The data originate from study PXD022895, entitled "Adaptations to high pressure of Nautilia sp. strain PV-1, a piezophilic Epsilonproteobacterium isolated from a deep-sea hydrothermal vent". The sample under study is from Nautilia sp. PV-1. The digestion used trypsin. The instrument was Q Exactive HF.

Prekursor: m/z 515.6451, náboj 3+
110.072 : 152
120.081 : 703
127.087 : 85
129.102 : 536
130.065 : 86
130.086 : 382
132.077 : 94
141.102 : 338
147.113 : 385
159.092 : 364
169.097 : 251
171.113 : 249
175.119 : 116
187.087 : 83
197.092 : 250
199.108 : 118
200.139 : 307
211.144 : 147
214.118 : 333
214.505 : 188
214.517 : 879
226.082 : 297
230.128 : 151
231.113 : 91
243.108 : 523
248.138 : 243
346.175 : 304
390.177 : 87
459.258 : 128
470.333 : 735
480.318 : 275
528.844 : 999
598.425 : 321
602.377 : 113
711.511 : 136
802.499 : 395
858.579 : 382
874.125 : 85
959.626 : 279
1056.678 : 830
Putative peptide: VNQFPTFLKPLIK - 0.99
Error: +0.5 ppm; Bonds covered: 9 of 12; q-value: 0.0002; Protein match: Arginine decarboxylase (speA, B9L829); Neutral mass: 1543.913 Da
Peak annotations: 147.113 = y1; 470.333 = y4; 598.425 = y5; 711.511 = y6; 858.579 = y7; 959.626 = y8; 480.318 = y8++; 1056.678 = y9; 528.844 = y9++; 602.377 = y10++; 214.118 = b2; 129.102 = y1-H2O; 130.086 = y1-NH3; 197.092 = b2-NH3; 171.113 = internal PT-CO; 199.108 = internal PT; 211.144 = internal PL; 243.108 = internal NQ; 346.175 = internal FPT; 390.177 = internal NQF; 459.258 = internal PTFL; 120.081 = immonium F